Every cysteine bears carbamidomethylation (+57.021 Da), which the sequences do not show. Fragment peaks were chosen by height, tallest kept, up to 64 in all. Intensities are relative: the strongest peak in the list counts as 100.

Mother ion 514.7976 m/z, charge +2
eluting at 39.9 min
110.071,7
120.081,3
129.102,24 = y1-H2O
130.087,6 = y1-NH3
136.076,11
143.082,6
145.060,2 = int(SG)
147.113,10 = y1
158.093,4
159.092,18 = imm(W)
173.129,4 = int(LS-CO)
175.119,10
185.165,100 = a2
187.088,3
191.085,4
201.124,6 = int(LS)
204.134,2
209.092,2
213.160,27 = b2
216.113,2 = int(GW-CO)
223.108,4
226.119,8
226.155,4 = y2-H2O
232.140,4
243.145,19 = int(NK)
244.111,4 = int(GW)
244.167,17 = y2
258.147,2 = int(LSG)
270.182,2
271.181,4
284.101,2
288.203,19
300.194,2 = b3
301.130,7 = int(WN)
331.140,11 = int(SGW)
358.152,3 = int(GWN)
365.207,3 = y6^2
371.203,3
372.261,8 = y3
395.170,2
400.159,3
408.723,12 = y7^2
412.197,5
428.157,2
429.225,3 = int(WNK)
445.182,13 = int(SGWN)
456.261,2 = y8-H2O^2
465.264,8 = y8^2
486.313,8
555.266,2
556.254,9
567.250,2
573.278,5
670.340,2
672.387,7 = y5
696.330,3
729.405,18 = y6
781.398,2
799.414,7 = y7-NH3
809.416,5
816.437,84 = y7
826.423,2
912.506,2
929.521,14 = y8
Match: VLSGWNKPK (confidence 0.99)
Modifications: none; Elemental formula: C48H77N13O12; Mass error: -0.8 ppm; Share of listed intensity explained: 75%; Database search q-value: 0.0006; Protein's organism: Bombyx mori; Neutral mass: 1027.581 Da; Stretches of unproven order: W5-N6

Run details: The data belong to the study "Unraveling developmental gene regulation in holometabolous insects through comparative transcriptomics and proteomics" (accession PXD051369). Sample species: Bombyx mori. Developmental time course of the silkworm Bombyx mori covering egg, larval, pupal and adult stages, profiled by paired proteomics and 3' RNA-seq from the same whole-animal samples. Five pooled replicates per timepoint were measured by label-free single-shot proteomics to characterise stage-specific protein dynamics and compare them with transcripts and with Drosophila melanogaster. Sample details: material: whole animal; time: egg, freshly laid (white); stage: egg. Enzymatic digestion was performed using trypsin. Instrument: Orbitrap Exploris 480, HCD.